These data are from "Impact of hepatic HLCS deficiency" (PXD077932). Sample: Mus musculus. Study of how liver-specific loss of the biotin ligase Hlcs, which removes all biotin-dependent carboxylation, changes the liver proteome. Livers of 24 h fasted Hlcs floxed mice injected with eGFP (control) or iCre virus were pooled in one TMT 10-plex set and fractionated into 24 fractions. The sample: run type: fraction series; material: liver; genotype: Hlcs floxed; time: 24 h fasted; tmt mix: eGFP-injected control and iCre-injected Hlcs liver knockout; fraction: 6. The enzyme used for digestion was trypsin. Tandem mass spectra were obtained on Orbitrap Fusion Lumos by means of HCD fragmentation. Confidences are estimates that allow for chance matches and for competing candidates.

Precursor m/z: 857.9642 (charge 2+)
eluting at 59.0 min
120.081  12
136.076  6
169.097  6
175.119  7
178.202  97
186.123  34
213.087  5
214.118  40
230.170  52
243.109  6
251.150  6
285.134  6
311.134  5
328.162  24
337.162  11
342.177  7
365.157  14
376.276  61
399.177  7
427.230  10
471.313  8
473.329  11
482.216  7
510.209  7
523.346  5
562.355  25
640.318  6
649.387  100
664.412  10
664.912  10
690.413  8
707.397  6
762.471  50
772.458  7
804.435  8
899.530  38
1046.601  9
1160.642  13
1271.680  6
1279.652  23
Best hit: NVNVQNFHISWK(tmt)
P(correct): 99%
Runners-up: none
Modified residues: a TMT 6/10/11-plex tag on K12
Theoretical neutral mass: 1713.9154 Da
Matched intensity: 66%
Bond coverage: 10 of 11
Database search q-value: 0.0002
Protein: Alpha-actinin-4 (Actn4, P57780)
Protein's organism: Mus musculus
Precursor neutral mass: 1713.914 Da
Peak identities: {"y1": 376.276, "y2": 562.355, "y3": 649.387, "y4": 762.471, "y5": 899.530, "y6": 1046.601, "y7": 1160.642, "b2": 214.118, "b3": 328.162, "b4": 427.230, "y8-NH3": 1271.680, "b3-NH3": 311.134, "a2": 186.123, "int(QN)": 243.109, "int(HI)": 251.150, "int(FH)": 285.134, "int(NVQ)": 342.177, "int(NFH)": 399.177, "imm. F": 120.081, "intact tag": 230.170}